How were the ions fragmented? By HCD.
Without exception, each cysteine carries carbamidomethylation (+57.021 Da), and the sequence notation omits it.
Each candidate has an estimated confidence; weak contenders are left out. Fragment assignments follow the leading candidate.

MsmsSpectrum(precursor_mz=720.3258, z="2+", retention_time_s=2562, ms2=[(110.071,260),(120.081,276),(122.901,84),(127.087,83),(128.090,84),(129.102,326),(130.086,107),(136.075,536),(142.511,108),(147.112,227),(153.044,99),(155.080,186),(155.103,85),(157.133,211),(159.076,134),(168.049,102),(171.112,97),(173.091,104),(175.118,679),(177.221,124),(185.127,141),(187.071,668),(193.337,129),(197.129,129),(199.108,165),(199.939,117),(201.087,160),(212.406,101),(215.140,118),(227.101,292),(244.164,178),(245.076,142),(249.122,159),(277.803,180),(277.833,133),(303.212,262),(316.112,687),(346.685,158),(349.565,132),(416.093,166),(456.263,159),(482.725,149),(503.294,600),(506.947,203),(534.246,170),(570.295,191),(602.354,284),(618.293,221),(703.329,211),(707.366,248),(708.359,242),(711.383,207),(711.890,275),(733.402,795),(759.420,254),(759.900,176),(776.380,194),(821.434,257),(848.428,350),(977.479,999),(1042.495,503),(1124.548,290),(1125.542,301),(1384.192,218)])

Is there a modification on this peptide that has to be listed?
No, none to report.

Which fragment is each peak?
120.081: F immonium
159.076: a2
175.118: y1
187.071: b2
303.212: y2
316.112: b3
503.294: y4
602.354: y5
618.293: y10-H2O++
733.402: y6
848.428: y7
977.479: y8
1124.548: y9
1125.542: y9 isotope

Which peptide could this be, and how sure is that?
ADEFEDMVAEKR
Match probability: 99%
Next best: none in contention

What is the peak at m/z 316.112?
The annotation at m/z 316.112 is b3, which stands for the first 3 residues (ADE), charge 1+.